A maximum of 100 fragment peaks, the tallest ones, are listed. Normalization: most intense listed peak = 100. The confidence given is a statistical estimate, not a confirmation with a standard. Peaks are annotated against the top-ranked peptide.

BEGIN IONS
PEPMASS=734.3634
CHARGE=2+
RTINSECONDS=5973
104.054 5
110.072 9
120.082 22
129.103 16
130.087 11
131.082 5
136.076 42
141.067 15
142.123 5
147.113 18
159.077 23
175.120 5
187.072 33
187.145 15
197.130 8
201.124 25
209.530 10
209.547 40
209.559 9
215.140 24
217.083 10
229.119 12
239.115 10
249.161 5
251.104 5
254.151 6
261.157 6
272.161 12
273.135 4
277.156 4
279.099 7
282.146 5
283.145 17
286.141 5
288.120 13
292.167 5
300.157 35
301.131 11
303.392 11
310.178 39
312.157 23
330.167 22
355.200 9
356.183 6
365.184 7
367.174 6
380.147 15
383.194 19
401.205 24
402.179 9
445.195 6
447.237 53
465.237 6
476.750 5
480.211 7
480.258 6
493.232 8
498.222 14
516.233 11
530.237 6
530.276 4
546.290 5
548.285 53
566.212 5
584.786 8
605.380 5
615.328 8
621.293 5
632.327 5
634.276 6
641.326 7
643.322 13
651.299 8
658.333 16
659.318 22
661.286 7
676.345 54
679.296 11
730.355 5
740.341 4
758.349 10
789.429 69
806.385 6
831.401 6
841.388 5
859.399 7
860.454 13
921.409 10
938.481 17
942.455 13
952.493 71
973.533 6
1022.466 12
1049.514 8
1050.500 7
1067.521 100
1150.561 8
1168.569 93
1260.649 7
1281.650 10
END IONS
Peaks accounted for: 147.11 (y(1) +K) | 310.18 (y(2) +Y) | 447.24 (y(3) +H) | 548.29 (y(4) +T) | 676.35 (y(5) +Q) | 789.43 (y(6) +I) | 952.49 (y(7) +Y) | 476.75 (y(7)^2) | 1067.52 (y(8) +D) | 1168.57 (y(9) +T) | 584.79 (y(9)^2) | 1281.65 (y(10) +L) | 641.33 (y(10)^2) | 187.07 (b(2) +AD) | 300.16 (b(3) +L) | 401.21 (b(4) +T) | 516.23 (b(5) +D) | 679.30 (b(6) +Y) | 129.10 (y(1)-H2O) | 130.09 (y(1)-NH3) | 292.17 (y(2)-H2O) | 530.28 (y(4)-H2O) | 658.33 (y(5)-H2O) | 659.32 (y(5)-NH3) | 1049.51 (y(8)-H2O) | 1050.50 (y(8)-NH3) | 1150.56 (y(9)-H2O) | 632.33 (y(10)-H2O^2) | 282.15 (b(3)-H2O) | 383.19 (b(4)-H2O) | 498.22 (b(5)-H2O) | 661.29 (b(6)-H2O) | 159.08 (a(2)) | 272.16 (a(3)) | 651.30 (a(6)) | 187.15 (LT-CO internal) | 197.13 (LT-H2O internal) | 201.12 (DL-CO internal) | 215.14 (LT internal) | 217.08 (TD internal) | 229.12 (DL internal) | 239.12 (TH internal) | 249.16 (YI-CO internal) | 251.10 (DY-CO internal) | 273.14 (HY-CO internal) | 277.16 (YI internal) | 279.10 (DY internal) | 301.13 (HY internal) | 312.16 (DLT-H2O internal) | 330.17 (DLT internal) | 367.17 (QTH internal) | 380.15 (TDY internal) | 402.18 (THY internal) | 445.20 (DLTD internal) | 480.26 (IQTH internal) | 493.23 (LTDY internal) | 530.24 (QTHY internal) | 110.07 (imm(H)) | 136.08 (imm(Y))
Putative peptide: ADLTDYIQTHYK
Match probability: 0.99
Monoisotopic mass: 1466.7042 Da; Precursor error: +5.5 ppm; Matched intensity: 76%; Protein: Mitochondrial-processing peptidase subunit beta (UQCR-C1, Q9VFF0); Location: 207-218; Taxon: Drosophila melanogaster; Measured neutral mass: 1466.712 Da

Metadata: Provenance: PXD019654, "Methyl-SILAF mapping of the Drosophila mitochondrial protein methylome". Taxonomy: Drosophila melanogaster. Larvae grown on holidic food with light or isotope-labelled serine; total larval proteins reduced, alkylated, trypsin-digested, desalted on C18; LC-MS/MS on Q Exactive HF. The protease here was trypsin. Fragmentation method: HCD.